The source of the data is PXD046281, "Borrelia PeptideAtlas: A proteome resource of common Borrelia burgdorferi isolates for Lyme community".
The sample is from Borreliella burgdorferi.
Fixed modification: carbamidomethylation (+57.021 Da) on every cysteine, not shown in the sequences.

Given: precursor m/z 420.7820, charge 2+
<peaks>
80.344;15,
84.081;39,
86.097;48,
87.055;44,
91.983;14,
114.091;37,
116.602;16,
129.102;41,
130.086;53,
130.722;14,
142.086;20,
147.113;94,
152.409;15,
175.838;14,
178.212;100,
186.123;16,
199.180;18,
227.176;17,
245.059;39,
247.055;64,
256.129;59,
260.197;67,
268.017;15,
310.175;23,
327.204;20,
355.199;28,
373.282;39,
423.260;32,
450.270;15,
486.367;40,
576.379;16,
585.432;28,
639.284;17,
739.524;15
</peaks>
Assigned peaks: 147.113: y1 +K, 260.197: y2 +I, 373.282: y3 +L, 486.367: y4 +L, 585.432: y5 +V, 142.086: b1 +[Acetyl]-V, 256.129: b2 +N, 355.199: b3 +V, 129.102: y1-H2O, 130.086: y1-NH3, 450.270: b4-H2O, 114.091: a1, 327.204: a3, 199.180: int. LL-CO, 227.176: int. LL, 84.081: imm K-NH3, 86.097: imm L/I, 87.055: imm N
Best match: [Acetyl]-VNVLLIK 99%
Modifications: acetylation on the N-terminus
Elemental formula: C40H73N9O10
Error: +1.7 ppm
Bonds covered: 6 of 6
Neutral mass: 839.549 Da